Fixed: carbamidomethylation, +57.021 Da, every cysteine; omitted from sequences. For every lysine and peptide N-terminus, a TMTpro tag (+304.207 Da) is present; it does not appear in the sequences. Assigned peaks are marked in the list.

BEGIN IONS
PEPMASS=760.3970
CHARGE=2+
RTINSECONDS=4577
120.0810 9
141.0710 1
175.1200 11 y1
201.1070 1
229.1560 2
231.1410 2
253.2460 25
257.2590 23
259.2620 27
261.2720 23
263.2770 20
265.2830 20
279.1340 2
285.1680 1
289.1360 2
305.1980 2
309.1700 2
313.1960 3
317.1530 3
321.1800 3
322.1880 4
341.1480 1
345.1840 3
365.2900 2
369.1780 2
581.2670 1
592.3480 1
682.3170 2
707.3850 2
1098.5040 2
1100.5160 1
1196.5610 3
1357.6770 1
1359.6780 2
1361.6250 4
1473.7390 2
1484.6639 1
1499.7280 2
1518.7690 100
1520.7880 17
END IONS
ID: EDAEVAESPLR (prob. 0.60); other (prob. 0.40)
Observed mass: 1518.779 Da
Another precursor seems to contribute: DITSDTSGDFR (2+), giving 322.1880 is y2 | 581.2670 is y5 | 682.3170 is y6 | 1098.5040 is y10 | 1196.5610 is b9

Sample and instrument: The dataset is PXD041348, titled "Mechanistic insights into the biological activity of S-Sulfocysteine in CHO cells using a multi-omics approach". Species sampled: Cricetulus griseus. The sample: run type: fraction series; strain: CHO-K1 GS; material: cells; extract: tryptic peptides, high pH reversed-phase fraction; fraction: fraction 1. Enzyme used for proteolysis: trypsin. The measurements were made on timsTOF Pro.